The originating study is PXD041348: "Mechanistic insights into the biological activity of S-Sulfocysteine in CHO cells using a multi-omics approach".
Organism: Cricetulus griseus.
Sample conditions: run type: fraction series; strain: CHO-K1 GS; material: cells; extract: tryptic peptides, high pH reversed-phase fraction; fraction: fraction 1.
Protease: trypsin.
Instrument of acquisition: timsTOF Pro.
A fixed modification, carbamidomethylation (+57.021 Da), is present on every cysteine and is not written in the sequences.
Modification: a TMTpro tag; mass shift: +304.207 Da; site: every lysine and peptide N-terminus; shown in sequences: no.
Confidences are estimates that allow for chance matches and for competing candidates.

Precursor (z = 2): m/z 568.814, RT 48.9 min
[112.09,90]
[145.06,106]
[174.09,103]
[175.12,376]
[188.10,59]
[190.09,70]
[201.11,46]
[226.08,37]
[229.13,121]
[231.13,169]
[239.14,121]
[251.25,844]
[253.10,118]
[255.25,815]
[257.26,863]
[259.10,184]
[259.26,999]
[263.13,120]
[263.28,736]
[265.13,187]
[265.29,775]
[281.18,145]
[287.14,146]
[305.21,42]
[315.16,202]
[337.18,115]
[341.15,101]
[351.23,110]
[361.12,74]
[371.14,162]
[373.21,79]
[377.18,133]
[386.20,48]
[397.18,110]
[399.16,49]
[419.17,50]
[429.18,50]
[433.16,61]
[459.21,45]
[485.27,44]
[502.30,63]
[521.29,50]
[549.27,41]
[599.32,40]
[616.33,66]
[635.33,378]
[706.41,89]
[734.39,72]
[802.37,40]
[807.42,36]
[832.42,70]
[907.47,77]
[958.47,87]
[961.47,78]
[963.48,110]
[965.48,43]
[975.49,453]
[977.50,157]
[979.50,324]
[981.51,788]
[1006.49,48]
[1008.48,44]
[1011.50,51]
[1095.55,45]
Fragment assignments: 635.33 is b3; 175.12 is y1; 706.41 is a4; 734.39 is b4; 616.33 is y5; 502.30 is y4; 521.29 is b2; 386.20 is y3-NH3; 485.27 is y4-NH3; 305.21 is whole tag; 599.32 is y5-NH3
First choice: SENVIDR
Conf.: less likely
Neutral mass: 1135.613 Da